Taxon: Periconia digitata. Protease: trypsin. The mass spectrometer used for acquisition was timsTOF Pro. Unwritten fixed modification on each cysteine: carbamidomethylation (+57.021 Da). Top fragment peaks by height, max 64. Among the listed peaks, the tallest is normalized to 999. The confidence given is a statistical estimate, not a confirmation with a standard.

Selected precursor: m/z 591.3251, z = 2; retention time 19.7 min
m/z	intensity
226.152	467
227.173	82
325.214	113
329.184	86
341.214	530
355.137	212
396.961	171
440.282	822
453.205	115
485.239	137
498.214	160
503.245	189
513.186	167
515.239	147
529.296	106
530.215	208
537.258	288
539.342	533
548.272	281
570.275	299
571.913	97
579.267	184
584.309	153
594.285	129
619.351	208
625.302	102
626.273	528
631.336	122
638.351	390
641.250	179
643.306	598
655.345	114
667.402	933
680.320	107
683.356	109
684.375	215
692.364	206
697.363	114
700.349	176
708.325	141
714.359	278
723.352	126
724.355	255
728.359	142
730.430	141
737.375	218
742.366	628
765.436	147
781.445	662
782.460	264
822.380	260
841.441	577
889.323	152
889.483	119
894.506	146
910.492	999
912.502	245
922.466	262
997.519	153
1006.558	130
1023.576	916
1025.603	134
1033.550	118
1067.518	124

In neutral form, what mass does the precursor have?
1180.636 Da = 2 × (m/z − 1.00728).

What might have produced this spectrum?
#1 SALENQVVPKP, confident

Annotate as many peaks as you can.
y3	341.214
y4	440.282
y5	539.342
y6	667.402
y7	781.445
y8	910.492
y9	1023.576
b5	515.239
b6	643.306
b7	742.366
b8	841.441
y2-H2O	226.152
y9-NH3	1006.558
b5-NH3	498.214
b6-NH3	626.273
b7-H2O	724.355

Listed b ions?
b5, b6, b7 and b8.

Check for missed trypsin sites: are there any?
It has none.

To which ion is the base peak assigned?
m/z 910.492 is due to y8, that is, the last 8 residues (ENQVVPKP), charge 1+.